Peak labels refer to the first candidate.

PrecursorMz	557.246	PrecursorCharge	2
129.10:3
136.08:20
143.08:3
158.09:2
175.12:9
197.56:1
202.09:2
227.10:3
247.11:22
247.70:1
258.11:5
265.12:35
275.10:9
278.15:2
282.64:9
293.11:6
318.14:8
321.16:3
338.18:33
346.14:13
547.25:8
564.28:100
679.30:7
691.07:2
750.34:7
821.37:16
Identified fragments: y1 at 175.12, y2 at 338.18, y4 at 564.28, y4(2+) at 282.64, y5 at 679.30, y6 at 750.34, y7 at 821.37, b2 at 293.11, y1-17 at 158.09, y2-17 at 321.16, y4-17 at 547.25, b2-18 at 275.10, b3-18 at 346.14, a2 at 265.12, internal AA at 143.08, internal PE at 227.10, internal AAD at 258.11, Imm-Y at 136.08
Putative peptide: EYAADPEYR [99%]
Modified residues: none
Chemical formula: C49H68N12O18
Theoretical neutral mass: 1112.4775 Da
Explained intensity: 87%
Species: Plasmodium falciparum
Order not shown by the fragments: E1-Y2, P6-E7

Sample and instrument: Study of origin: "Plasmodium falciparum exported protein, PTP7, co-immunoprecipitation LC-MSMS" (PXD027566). The sample was obtained from Plasmodium falciparum 3D7. Trophozoite-infected RBCs lysed in 1% Triton X-100; GFP-Trap pull-down; on-bead elution with formic acid/trifluoroethanol, TCEP reduction, trypsin digestion; ESI LC-MS/MS on Q Exactive HF. The sample: material: infected red blood cells, mid-trophozoite stage; genotype: PTP7-GFP endogenous tag; treatment: GFP-Trap pull-down of PTP7-GFP; time: mid-trophozoite stage; medium: RPMI 1640 with human serum and AlbuMAX II, human red blood cells; extract: co-immunoprecipitation eluate (GFP-Trap). Enzyme used for proteolysis: trypsin. The instrument used was Q Exactive HF.